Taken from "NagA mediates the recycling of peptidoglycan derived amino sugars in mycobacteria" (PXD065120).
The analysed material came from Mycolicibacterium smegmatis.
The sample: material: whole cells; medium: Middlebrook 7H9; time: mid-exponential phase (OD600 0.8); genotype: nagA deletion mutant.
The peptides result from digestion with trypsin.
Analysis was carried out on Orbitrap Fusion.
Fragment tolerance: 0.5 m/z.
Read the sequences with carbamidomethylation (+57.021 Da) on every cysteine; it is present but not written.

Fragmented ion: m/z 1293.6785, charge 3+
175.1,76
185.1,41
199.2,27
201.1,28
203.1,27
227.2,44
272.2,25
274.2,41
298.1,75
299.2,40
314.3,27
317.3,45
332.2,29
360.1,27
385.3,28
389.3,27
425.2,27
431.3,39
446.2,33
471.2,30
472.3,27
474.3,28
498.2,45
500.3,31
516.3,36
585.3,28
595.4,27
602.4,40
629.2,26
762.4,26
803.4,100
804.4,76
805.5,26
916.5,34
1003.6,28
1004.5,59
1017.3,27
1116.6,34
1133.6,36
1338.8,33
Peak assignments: {"175.1": "y1 +R", "317.3": "y3 +AA", "446.2": "y4 +E", "803.4": "y7 +PFL", "916.5": "y8 +L", "1003.6": "y9 +S", "227.2": "b2 +IL", "298.1": "b3 +A", "500.3": "b5 +MA", "629.2": "b6 +E", "199.2": "a2"}
Peptide candidates:
  ILAMAEPDAAGVRPDVVITEVGGTVGDIESLPFLEAAR (90%)
Mods: none
Elemental formula: C171H280N44O56S
Calculated monoisotopic mass: 3878.0136 Da
Error: +0.0 ppm
Matched intensity: 34%
Backbone bonds with an ion: 10 of 37
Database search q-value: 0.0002
Taxon: Mycolicibacterium smegmatis
Observed mass: 3878.014 Da
Order not shown by the fragments: M4-A5, P7-E29, P32-L34